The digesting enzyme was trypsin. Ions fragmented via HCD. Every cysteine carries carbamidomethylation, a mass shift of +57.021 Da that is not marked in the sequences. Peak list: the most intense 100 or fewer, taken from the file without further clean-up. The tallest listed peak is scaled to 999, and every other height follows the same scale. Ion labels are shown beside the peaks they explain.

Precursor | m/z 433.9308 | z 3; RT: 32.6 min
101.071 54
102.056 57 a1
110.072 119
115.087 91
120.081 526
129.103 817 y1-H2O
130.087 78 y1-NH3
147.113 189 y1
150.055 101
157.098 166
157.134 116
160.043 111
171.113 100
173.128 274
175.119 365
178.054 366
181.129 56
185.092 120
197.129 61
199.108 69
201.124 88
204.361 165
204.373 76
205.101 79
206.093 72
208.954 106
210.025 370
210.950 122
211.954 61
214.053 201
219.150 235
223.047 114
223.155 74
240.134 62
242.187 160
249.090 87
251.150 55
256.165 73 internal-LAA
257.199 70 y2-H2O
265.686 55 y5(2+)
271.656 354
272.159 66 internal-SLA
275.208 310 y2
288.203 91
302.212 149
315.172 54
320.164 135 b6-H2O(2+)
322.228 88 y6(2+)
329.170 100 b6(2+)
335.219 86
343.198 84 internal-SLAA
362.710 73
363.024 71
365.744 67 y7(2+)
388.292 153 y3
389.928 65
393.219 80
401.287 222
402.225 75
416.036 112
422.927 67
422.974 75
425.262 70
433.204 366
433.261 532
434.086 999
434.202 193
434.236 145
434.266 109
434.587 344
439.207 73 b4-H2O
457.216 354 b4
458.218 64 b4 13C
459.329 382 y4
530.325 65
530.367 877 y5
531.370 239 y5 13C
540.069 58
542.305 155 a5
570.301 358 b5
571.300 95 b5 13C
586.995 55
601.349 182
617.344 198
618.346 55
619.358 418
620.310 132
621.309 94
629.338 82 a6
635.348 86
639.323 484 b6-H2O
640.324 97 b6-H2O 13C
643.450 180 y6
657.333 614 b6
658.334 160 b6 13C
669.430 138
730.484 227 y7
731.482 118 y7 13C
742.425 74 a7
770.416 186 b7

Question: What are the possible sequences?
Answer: ERNGLSLAALKK (0.99)

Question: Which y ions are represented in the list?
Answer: y1, y2, y3, y4, y5, y6 and y7.

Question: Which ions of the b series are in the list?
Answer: b4, b5, b6 and b7.

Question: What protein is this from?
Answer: Histone H1.5 (H1-5, P16401), residues 56 to 67.